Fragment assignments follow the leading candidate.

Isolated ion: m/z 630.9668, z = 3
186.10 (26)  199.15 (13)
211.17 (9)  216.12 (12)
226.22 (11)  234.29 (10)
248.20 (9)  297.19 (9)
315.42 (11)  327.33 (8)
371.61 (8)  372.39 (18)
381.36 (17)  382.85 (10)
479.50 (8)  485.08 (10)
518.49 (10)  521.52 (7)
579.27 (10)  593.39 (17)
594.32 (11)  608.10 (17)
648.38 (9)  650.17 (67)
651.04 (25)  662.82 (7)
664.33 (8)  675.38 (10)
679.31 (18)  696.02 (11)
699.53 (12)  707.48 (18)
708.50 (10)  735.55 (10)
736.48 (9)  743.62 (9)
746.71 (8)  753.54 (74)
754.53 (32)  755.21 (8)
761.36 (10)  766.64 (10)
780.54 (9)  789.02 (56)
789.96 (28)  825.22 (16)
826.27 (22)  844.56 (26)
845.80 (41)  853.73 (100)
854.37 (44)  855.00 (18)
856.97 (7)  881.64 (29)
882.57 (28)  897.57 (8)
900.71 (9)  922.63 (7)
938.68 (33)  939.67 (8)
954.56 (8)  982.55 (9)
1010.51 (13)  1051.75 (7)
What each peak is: 853.73 [y14^2+]; 753.54 [y7]; 650.17 [y11^2+]; 789.02 [y13^2+]; 938.68 [y8]; 754.53 [y7 13C]; 186.10 [b2]; 707.48 [y12^2+]; 593.39 [b5]; 381.36 [y3]; 315.42 [b3]; 234.29 [y2]; 297.19 [b5^2+ or b3-H2O]; 939.67 [y8 13C]; 662.82 [b11^2+]; 1051.75 [y9]
Top candidate: GKEYDSC[+57.0215]IK[+57.0215]EGSVFSK
Confidence in the match: unlikely
Also possible: GKEYD[+57.0215]SC[+57.0215]IKEGSVFSK (unlikely)
Precursor neutral mass: 1889.879 Da

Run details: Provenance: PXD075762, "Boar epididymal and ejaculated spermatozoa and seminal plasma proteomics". The analysed material came from Sus scrofa domesticus. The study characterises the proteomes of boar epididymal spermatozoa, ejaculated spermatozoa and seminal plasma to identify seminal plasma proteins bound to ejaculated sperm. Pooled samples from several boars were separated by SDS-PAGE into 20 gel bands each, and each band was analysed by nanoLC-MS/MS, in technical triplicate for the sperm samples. The protease used was trypsin. MS instrument: LTQ Orbitrap Velos | fragmentation: CID. Low-resolution MS/MS; allow 0.5 m/z on fragment masses.